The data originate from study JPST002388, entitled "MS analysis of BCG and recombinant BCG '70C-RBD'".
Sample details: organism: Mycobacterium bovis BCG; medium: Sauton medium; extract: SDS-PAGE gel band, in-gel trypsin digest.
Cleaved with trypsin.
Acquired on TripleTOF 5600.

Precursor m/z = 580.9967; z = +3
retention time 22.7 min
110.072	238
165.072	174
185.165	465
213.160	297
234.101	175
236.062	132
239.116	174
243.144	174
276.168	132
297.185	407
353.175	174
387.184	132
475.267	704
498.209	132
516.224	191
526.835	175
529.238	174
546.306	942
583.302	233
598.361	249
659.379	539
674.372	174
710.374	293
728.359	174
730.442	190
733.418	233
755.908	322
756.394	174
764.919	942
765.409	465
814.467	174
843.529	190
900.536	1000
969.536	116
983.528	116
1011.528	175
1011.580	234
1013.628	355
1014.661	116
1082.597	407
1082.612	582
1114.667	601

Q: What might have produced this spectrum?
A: LVYGGHTIGLALAQATR, near certain

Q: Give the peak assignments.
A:
mz,ion
276.168,y2
475.267,y4
546.306,y5
659.379,y6
900.536,y9
1013.628,y10
1114.667,y11
764.919,y15++
814.467,y16++
213.160,b2
1011.580,b10
1082.597,b11
598.361,b12++
733.418,b15++
674.372,y14-H2O++
755.908,y15-H2O++
756.394,y15-NH3++
710.374,b7-H2O
185.165,a2
239.116,int(HT)
110.072,immonium H

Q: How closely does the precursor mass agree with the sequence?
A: The mass error is 0.0 ppm, as the calculated m/z is 580.9967.

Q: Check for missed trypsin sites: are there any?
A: No missed cleavages.

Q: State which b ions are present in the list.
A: b2, b10, b11, b12 and b15.

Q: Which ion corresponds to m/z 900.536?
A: The peak at m/z 900.536 is assigned to y9, which represents the last 9 residues (GLALAQATR), charge 1+.